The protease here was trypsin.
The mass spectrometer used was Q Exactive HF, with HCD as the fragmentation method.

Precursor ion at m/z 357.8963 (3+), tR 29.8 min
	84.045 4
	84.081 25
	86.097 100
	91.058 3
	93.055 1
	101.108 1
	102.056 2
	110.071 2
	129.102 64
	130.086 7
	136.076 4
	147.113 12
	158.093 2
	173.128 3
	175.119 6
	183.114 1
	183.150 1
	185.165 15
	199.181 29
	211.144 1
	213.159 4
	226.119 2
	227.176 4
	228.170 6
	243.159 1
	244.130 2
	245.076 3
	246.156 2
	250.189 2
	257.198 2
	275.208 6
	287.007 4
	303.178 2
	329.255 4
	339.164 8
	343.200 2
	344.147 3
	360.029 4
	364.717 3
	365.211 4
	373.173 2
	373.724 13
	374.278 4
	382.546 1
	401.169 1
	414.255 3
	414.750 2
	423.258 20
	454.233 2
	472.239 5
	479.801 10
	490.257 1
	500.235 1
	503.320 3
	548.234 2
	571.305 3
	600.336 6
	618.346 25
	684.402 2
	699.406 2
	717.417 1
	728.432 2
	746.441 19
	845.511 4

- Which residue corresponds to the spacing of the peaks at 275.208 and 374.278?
  The spacing comes out at 99.070. That corresponds to valine (V), residue mass 99.068.

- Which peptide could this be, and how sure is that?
  - LIVKDEVKK (confident, 99%)

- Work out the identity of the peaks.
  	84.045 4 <imm. E-H2O>
	84.081 25 <imm. K-NH3>
	86.097 100 <imm. L/I>
	91.058 3 <unknown>
	93.055 1 <unknown>
	101.108 1 <imm. K>
	102.056 2 <imm. E>
	110.071 2 <unknown>
	129.102 64 <y1-H2O>
	130.086 7 <y1-NH3>
	136.076 4 <unknown>
	147.113 12 <y1>
	158.093 2 <unknown>
	173.128 3 <unknown>
	175.119 6 <unknown>
	183.114 1 <unknown>
	183.150 1 <unknown>
	185.165 15 <internal IV-CO>
	199.181 29 <a2>
	211.144 1 <unknown>
	213.159 4 <internal IV>
	226.119 2 <unknown>
	227.176 4 <b2>
	228.170 6 <internal VK>
	243.159 1 <y4-H2O²⁺>
	244.130 2 <internal KD>
	245.076 3 <internal DE>
	246.156 2 <unknown>
	250.189 2 <unknown>
	257.198 2 <y2-H2O>
	275.208 6 <y2>
	287.007 4 <unknown>
	303.178 2 <unknown>
	329.255 4 <unknown>
	339.164 8 <unknown>
	343.200 2 <internal VKD>
	344.147 3 <internal DEV>
	360.029 4 <unknown>
	364.717 3 <y6-H2O²⁺>
	365.211 4 <y6-NH3²⁺>
	373.173 2 <internal KDE>
	373.724 13 <y6²⁺>
	374.278 4 <y3>
	382.546 1 <unknown>
	401.169 1 <unknown>
	414.255 3 <y7-H2O²⁺>
	414.750 2 <unknown>
	423.258 20 <y7²⁺>
	454.233 2 <unknown>
	472.239 5 <internal VKDE>
	479.801 10 <y8²⁺>
	490.257 1 <unknown>
	500.235 1 <unknown>
	503.320 3 <y4>
	548.234 2 <unknown>
	571.305 3 <unknown>
	600.336 6 <y5-H2O>
	618.346 25 <y5>
	684.402 2 <unknown>
	699.406 2 <unknown>
	717.417 1 <unknown>
	728.432 2 <y6-H2O>
	746.441 19 <y6>
	845.511 4 <y7>

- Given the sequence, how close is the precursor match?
  We calculate m/z 357.8973, so the error is -2.7 ppm.